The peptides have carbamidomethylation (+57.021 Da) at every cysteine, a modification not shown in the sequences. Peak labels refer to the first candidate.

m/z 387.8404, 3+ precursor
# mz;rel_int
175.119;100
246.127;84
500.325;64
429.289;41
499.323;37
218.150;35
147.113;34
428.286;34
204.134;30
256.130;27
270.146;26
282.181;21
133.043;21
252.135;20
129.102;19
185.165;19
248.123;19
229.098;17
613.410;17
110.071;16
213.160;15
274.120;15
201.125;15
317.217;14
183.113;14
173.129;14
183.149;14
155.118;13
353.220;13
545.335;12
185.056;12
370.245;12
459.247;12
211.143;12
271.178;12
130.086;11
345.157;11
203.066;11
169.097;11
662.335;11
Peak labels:
ion	m/z
y1 +K	147.113
y2 +G	204.134
b2 +DS	203.066
y1-H2O	129.102
y1-NH3	130.086
b2-H2O	185.056
Peptide matches:
  DSEGRGSGDPGK (speculative, 30%)
  another sequence or form (fair, 70%)
Measured neutral mass: 1160.499 Da

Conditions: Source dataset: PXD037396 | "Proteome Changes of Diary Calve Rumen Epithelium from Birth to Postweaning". Species: Bos taurus. The sample: strain: Holstein; material: rumen epithelium. The digest was prepared with trypsin. Spectra were acquired by HCD fragmentation; the instrument was Q Exactive HF.